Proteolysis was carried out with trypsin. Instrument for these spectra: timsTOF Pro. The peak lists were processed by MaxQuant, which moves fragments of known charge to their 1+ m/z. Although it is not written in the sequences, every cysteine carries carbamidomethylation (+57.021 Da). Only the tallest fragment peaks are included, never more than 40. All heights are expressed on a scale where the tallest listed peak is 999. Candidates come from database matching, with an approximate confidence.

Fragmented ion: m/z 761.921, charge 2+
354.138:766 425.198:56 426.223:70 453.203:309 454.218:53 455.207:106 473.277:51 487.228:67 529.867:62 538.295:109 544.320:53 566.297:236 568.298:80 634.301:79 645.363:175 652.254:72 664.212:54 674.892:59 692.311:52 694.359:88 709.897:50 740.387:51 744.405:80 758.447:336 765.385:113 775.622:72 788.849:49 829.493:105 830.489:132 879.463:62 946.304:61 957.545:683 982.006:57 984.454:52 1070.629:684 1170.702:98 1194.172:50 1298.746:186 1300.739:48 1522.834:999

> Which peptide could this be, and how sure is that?
SHEVIQALTAQGIR (prob. 0.99)

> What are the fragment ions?
473.28 (y4) | 544.32 (y5 +A) | 645.36 (y6 +T) | 758.45 (y7 +L) | 829.49 (y8 +A) | 957.55 (y9 +Q) | 1070.63 (y10 +I) | 1298.75 (y12 +EV) | 354.14 (b3 +SHE) | 453.20 (b4 +V) | 566.30 (b5 +I) | 694.36 (b6 +Q) | 765.39 (b7 +A) | 709.90 (y13-NH3(2+)) | 538.30 (a5) | 1522.83 (parent)

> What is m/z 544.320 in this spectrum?
Assignment for m/z 544.320: y5, i.e. the last 5 residues (AQGIR), charge 1+.

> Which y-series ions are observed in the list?
y4, y5, y6, y7, y8, y9, y10 and y12.

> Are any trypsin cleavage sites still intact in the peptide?
It has none.